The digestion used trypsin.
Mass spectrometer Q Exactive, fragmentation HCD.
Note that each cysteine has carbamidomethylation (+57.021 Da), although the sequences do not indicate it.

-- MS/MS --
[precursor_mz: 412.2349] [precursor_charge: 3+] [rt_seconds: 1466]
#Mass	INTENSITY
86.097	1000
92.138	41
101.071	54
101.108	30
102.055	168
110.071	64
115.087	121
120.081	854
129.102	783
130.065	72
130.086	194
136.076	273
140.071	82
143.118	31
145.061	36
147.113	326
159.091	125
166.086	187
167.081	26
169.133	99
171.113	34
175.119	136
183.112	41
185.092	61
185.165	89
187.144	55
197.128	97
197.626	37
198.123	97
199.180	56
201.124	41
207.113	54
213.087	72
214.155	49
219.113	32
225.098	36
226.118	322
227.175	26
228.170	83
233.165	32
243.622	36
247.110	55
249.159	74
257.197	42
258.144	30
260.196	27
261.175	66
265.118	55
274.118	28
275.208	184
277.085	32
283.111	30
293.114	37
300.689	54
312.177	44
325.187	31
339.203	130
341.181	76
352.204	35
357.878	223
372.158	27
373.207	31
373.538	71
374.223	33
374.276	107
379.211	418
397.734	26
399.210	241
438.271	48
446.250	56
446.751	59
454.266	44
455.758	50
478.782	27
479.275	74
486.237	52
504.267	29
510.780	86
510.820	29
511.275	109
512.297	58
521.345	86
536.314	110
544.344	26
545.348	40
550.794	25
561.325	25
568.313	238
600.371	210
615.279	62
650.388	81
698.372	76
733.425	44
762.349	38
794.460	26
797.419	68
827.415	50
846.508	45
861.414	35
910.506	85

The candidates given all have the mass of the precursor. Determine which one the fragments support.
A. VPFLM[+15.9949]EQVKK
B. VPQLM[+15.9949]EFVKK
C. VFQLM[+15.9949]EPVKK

B; VPQLM[+15.9949]EFVKK. Matched b and y ions stand at 7 for A, 14 for B and 7 for C.

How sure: 99%
Assignments:
* 86.10 = imm(L/I)
* 101.07 = imm(Q)
* 101.11 = imm(K)
* 102.06 = imm(E)
* 120.08 = imm(F)
* 129.10 = y1-H2O
* 130.09 = y1-NH3
* 147.11 = y1
* 169.13 = a2
* 197.13 = b2
* 198.12 = internal PQ-CO
* 226.12 = internal PQ
* 228.17 = internal VK
* 257.20 = y2-H2O
* 261.18 = y4 2+
* 275.21 = y2
* 277.09 = internal M[+15.9949]E
* 325.19 = b3
* 339.20 = internal PQL
* 374.28 = y3
* 379.21 = y9 3+
* 438.27 = b4
* 446.75 = y7-H2O 2+
* 455.76 = y7 2+
* 486.24 = internal PQLM[+15.9949]
* 510.78 = y8-H2O 2+
* 511.28 = y8-NH3 2+
* 521.35 = y4
* 536.31 = y9-CH4SO 2+
* 568.31 = y9 2+
* 615.28 = internal PQLM[+15.9949]E
* 650.39 = y5
* 733.43 = y6-CH4SO
* 762.35 = internal PQLM[+15.9949]EF
* 797.42 = y6
* 846.51 = y7-CH4SO
* 861.41 = b7
* 910.51 = y7